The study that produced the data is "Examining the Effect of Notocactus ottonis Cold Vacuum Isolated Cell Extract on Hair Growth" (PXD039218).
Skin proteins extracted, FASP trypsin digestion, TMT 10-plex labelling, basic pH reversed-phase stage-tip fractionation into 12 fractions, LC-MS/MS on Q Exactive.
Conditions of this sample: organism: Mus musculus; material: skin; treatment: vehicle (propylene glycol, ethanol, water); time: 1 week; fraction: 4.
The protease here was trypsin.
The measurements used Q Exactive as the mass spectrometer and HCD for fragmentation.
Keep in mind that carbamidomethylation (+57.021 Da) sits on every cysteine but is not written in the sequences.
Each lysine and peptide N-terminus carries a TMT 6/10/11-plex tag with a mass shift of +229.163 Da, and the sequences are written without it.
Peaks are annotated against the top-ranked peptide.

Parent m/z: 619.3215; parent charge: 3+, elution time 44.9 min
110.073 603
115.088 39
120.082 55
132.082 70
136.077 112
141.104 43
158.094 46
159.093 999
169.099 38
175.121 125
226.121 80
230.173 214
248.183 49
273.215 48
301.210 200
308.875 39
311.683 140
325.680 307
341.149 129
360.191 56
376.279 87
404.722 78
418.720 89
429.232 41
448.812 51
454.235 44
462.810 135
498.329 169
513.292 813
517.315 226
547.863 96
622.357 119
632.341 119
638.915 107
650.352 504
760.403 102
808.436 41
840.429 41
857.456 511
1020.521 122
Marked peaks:
W immonium: 159.09
b3: 513.29
H immonium: 110.07
y7: 857.46
b4: 650.35
b4(2+): 325.68
y4: 517.32
tag ion: 230.17
b1: 301.21
internal-PQD: 341.15
y1: 175.12
y8: 1020.52
y5: 632.34
a4: 622.36
Y immonium: 136.08
y6: 760.40
b5(2+): 418.72
internal-PQ: 226.12
a1: 273.22
y1-17: 158.09
internal-PQDL: 454.24
y7(2+): 429.23
y7-17: 840.43
Sequence: APDHWYPQDLQTR
Conf.: 99%
Also possible: none found
Modified residues: only the fixed ones
Formula: C81[13C]4H123N22[15N]O24
Monoisotopic mass: 1854.9216 Da
Error: +11.3 ppm
Intensity explained: 81%
Order not shown by the fragments: P2-D3, L10-T12